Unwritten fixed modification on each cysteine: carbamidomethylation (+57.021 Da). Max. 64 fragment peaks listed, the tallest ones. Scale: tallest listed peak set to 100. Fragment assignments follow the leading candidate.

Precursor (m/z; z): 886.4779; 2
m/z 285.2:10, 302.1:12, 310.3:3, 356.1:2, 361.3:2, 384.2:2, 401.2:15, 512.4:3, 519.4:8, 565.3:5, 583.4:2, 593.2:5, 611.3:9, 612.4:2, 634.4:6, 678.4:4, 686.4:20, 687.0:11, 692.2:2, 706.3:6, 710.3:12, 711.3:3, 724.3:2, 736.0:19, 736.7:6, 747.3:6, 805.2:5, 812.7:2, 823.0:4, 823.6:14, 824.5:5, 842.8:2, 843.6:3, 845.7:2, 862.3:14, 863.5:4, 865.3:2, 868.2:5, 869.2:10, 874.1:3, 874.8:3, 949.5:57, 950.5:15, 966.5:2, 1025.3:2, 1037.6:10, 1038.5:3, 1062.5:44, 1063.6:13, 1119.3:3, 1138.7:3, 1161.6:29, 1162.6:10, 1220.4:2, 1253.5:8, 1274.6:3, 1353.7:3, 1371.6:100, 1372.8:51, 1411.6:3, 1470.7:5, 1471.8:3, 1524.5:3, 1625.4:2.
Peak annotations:
  361.3 y3
  519.4 y5
  634.4 y6
  747.3 y7
  862.3 y8
  949.5 y9
  1062.5 y10
  1161.6 y11
  1274.6 y12
  1371.6 y13
  686.4 y13^2
  1470.7 y14
  736.0 y14^2
  302.1 b2
  401.2 b3
  611.3 b5
  710.3 b6
  823.6 b7
  1025.3 b9
  1138.7 b10
  1253.5 b11
  1411.6 b13
  1353.7 y13-H2O
  593.2 b5-H2O
  583.4 a5
  612.4 b5 iso1
  711.3 b6 iso1
  824.5 b7 iso1
  863.5 y8 iso1
  950.5 y9 iso1
  1063.6 y10 iso1
  1162.6 y11 iso1
  1372.8 y13 iso1
  1471.8 y14 iso1
Assignment: WDVPIVISDIDGTITK - 0.99
PTMs: none | Formula: C81H130N18O26 | Monoisotopic mass: 1770.9404 Da | Precursor error: +0.5 ppm | Share of listed intensity explained: 81% | Bond coverage: 11 of 15 | Source protein: Phosphatidic acid phosphohydrolase 1 (PAH1, P32567) | Position in protein: 390-405 | Taxon: Saccharomyces cerevisiae | Residues whose order the peaks leave open: W1-D2, G12-T13, I14-K16

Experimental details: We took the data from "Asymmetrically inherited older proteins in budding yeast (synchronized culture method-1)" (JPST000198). The sample is from Saccharomyces cerevisiae. Digestion of the proteins employed trypsin. The mass spectrometer used for acquisition was LTQ Orbitrap. The fragment scans are low resolution (about ±0.5 m/z).